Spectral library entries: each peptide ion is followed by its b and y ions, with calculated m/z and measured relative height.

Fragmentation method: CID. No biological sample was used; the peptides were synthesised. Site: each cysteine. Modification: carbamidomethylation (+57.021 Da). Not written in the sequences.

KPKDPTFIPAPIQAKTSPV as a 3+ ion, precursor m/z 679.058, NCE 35
215.139 8 y2
302.171 1 y3
407.727 4 b7²⁺
464.269 51 b8²⁺
469.277 4 b4
470.777 50 y9²⁺
512.795 14 b9²⁺
531.314 4 y5
548.313 46 b10²⁺
554.822 100 y11²⁺
596.840 3 b11²⁺
602.351 11 y6
611.364 9 y12²⁺
653.382 9 b12²⁺
667.377 2 b6
717.411 12 b13²⁺
730.409 12 y7
752.930 8 b14²⁺
783.948 7 y15²⁺
814.446 8 b7
816.977 2 b15²⁺
843.493 4 y8
867.501 4 b16²⁺
905.509 3 y17²⁺
911.017 61 b17²⁺
927.530 71 b8
940.546 43 y9
954.035 4 y18²⁺
1011.583 6 y10
1095.620 21 b10
1108.636 34 y11

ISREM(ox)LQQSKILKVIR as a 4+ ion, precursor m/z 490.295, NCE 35
175.119 3 y1
194.139 2 y3²⁺
201.123 3 b2
258.187 2 y4²⁺
288.203 7 y2
314.729 3 y5²⁺
317.155 5 b5²⁺
357.224 5 b3
362.245 2 y9³⁺
371.271 5 y6²⁺
373.697 13 b6²⁺
387.271 20 y3
404.931 5 y10³⁺
406.548 2 b10³⁺
435.318 7 y7²⁺
437.726 13 b7²⁺
442.626 5 y11³⁺
444.243 3 b11³⁺
478.834 21 y8²⁺
481.938 7 b12³⁺
501.755 5 b8²⁺
515.366 15 y4
524.636 3 b13³⁺
534.652 64 y13³⁺
542.864 59 y9²⁺
545.271 5 b9²⁺
557.659 7 b14³⁺
586.685 15 y14³⁺
606.893 18 y10²⁺
615.696 100 y15³⁺
628.450 11 y5
633.302 44 b5
663.435 15 y11²⁺
665.861 15 b11²⁺
722.403 10 b12²⁺
741.535 5 y6
746.387 8 b6
786.451 5 b13²⁺
874.445 2 b7

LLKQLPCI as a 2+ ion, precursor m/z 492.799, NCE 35
227.175 12 b2
242.168 1 b4²⁺
292.133 5 y2
355.270 3 b3
389.185 100 y3
427.252 30 b7²⁺
436.257 4 y7²⁺
483.329 17 b4
502.269 2 y4
596.413 79 b5
630.328 4 y5
693.466 5 b6
758.423 44 y6
853.496 6 b7
871.507 3 y7

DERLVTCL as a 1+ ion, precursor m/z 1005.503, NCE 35
401.178 2 b3
514.262 1 b4
613.330 2 b5
761.434 15 y6
874.409 3 b7
890.476 100 y7

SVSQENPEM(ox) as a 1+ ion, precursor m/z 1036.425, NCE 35
295.096 1 y2
392.149 80 y3
506.192 44 y4
531.241 1 b5
635.234 10 y5
645.284 48 b6
742.337 10 b7
763.293 11 y6
850.325 100 y7
871.379 41 b8
949.393 2 y8